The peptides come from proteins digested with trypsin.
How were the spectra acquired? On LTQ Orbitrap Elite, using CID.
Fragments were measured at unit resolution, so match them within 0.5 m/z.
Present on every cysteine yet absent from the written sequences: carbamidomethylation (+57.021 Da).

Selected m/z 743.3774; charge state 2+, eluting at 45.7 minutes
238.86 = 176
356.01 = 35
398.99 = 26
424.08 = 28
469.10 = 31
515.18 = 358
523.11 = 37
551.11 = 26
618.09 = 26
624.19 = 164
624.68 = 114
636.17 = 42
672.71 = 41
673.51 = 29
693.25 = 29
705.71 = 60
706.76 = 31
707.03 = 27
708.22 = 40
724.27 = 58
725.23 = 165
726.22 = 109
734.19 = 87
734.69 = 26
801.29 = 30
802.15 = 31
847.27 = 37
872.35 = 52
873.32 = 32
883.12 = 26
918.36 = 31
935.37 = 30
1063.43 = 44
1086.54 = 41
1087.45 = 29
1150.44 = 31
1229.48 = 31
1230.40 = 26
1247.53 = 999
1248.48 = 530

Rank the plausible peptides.
THPSGALWIGTMSK (almost certain)

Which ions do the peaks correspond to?
636.17  y6
1063.43  y10
1150.44  y11
1247.53  y12
624.19  y12++
238.86  b2
551.11  b6
918.36  y8-NH3
1229.48  y12-H2O
734.19  prec-H2O++
1248.48  y12 13C

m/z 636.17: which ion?
The annotation at m/z 636.17 is y6, which stands for the last 6 residues (IGTMSK), charge 1+.

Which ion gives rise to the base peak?
Ion: y12. m/z: 1247.53. Corresponds to the last 12 residues (PSGALWIGTMSK), charge 1+.

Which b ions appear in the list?
b2 and b6.